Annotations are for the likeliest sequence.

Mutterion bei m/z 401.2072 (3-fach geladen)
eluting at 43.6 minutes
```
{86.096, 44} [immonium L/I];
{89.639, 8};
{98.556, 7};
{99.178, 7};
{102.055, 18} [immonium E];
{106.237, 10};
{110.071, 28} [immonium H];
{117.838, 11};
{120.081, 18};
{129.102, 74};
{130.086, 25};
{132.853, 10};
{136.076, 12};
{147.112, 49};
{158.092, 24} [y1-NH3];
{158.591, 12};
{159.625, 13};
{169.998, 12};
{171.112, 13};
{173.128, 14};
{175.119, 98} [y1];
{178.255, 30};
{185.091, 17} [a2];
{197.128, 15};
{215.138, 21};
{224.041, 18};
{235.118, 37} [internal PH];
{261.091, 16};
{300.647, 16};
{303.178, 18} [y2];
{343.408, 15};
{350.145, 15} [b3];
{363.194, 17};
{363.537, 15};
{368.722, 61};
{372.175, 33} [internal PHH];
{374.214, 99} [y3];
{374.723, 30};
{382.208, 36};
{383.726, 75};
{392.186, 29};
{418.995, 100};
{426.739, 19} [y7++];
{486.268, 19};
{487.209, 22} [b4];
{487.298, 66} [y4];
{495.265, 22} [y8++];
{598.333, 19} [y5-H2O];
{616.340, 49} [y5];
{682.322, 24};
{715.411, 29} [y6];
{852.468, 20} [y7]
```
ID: DPHHVEIAQR
Probability correct: 99%
Modified residues: none
Calculated mass: 1200.6000 Da
Intensity explained: 45%
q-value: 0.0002
Measured neutral mass: 1200.600 Da
Residues the ladder does not order: D1-P2

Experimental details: Recorded for this sample: organism: Saccharomyces cerevisiae. Digest: trypsin. The fragments were produced by HCD.